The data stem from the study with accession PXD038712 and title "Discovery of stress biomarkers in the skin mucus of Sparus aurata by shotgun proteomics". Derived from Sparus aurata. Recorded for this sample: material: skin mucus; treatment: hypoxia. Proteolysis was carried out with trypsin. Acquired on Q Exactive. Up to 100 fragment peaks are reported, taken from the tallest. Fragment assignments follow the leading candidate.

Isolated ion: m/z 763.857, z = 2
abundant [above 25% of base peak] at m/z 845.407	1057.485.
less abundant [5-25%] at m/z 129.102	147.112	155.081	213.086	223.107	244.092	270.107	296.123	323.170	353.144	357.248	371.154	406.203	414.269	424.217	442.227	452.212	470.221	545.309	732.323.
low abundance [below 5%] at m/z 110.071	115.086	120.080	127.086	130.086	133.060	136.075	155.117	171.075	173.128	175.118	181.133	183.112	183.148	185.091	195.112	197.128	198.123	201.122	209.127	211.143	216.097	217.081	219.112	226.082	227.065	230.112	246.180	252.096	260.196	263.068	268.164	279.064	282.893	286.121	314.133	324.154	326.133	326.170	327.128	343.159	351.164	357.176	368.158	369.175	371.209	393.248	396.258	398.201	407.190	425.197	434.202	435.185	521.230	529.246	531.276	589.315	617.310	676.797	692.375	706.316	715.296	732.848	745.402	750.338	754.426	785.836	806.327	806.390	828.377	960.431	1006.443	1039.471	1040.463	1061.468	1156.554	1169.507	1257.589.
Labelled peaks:
a2: 127.086
b2: 155.081
internal-TV-CO: 173.128
y1: 175.118
internal-TV-H2O: 183.112
internal-LP-CO: 183.148
internal-PD-CO: 185.091
internal-VP: 197.128
internal-TV: 201.122
internal-LP: 211.143
internal-PD: 213.086
internal-DT: 217.081
b3-H2O: 252.096
b3: 270.107
internal-PDT-H2O: 296.123
internal-PDT: 314.133
internal-PDL: 326.170
internal-PND: 327.128
a4: 343.159
b4-H2O: 353.144
b4: 371.154
y4: 406.203
a5: 442.227
b5-H2O: 452.212
b5: 470.221
y5: 521.230
y10++: 529.246
y7-NH3: 715.296
y7: 732.323
y8-NH3: 828.377
y8: 845.407
y9: 960.431
y10-H2O: 1039.471
y10-NH3: 1040.463
y10: 1057.485
y11: 1156.554
y12: 1257.589
Top candidate: GPDTVPDLPNDSGSR 99%
Modified residues: none
Molecular formula: C62H99N19O26
Cleavages seen: 10 of 14
Neutral mass: 1525.699 Da
Order taken from the database: G1-P2, P9-N10, S12-S14